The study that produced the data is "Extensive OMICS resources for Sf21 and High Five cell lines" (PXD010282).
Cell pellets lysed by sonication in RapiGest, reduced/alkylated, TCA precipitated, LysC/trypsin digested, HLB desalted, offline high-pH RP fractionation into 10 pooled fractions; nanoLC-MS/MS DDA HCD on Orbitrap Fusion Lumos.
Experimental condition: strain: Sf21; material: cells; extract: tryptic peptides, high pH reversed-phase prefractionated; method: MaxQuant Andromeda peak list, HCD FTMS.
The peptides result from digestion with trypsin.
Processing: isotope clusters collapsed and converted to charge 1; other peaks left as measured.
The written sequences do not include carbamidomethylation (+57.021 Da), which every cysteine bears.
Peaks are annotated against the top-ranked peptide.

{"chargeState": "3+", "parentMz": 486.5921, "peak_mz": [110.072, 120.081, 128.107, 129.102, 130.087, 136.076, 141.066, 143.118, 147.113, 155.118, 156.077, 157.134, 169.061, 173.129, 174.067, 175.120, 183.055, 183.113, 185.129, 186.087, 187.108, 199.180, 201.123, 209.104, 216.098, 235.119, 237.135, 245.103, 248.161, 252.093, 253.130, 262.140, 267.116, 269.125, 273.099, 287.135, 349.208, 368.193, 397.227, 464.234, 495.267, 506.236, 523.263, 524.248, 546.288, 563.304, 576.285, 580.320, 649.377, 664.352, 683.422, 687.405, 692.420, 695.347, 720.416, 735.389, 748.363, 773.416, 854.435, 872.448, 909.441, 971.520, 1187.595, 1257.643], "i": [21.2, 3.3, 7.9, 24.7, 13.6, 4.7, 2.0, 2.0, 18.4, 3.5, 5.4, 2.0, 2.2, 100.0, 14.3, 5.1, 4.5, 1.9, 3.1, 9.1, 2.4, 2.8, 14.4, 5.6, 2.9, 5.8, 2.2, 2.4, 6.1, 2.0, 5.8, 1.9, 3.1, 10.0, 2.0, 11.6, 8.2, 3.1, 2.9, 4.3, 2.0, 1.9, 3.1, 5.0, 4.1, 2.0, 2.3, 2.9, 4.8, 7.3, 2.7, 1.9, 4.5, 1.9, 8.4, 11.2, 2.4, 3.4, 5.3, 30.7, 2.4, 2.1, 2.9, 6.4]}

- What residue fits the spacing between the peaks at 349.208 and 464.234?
  Spacing 115.026 -> aspartate (D), residue mass 115.027.

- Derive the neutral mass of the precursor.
  M = (m/z − 1.00728) × 3 = 1456.754 Da.

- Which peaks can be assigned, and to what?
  [(147.11, "y1"), (248.16, "y2"), (349.21, "y3"), (464.23, "y4"), (563.30, "y5"), (664.35, "y6"), (735.39, "y7"), (872.45, "y8"), (971.52, "y9"), (1257.64, "y12"), (201.12, "b2"), (129.10, "y1-H2O"), (130.09, "y1-NH3"), (854.44, "y8-H2O"), (183.11, "b2-H2O"), (173.13, "a2"), (186.09, "int(AN)"), (209.10, "int(HA)"), (216.10, "int(NT)"), (237.14, "int(VH)"), (269.13, "int(ANT-H2O)"), (287.14, "int(ANT)"), (110.07, "H immonium")]

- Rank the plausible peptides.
  * TVANTVHATVDTTK [very high]